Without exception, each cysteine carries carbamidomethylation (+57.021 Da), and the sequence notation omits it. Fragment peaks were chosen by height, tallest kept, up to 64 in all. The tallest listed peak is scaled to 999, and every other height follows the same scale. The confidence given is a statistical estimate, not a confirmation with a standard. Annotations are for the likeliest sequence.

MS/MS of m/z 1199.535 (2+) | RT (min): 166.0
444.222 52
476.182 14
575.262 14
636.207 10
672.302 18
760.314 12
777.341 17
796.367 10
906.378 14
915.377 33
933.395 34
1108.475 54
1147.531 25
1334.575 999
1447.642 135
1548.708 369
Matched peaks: 444.222 y4, 575.262 y5, 777.341 y7, 906.378 y8, 1108.475 y10, 1334.575 y12, 1548.708 y14, 476.182 b5, 636.207 b6, 760.314 y7-NH3
Proposed sequence: TGDMACTITLPETTEMAMPGDR, probability 90%
Molecular formula: C96H160N26O37S4; Backbone bonds with an ion: 9 of 21; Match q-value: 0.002; Protein's organism: Toxoplasma gondii; Measured neutral mass: 2397.055 Da; Stretches of unproven order: T1-A5, T7-I8, T9-L10, P11-E12, M16-A17, P19-R22

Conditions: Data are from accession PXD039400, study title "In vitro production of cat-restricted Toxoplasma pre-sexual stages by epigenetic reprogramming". The study covers Homo sapiens and Toxoplasma gondii RH. Experimental condition: strain: RH AP2XII-1 mAID / AP2XI-2 mAID; material: infected human foreskin fibroblast cells; genotype: AP2XII-1 and AP2XI-2 conditional double knockdown (auxin-inducible degron); treatment: indole-3-acetic acid (AP2 depletion); time: 48 h; medium: DMEM with 10% fetal bovine serum. For digestion, trypsin was used. The mass spectrometer was Q Exactive HF.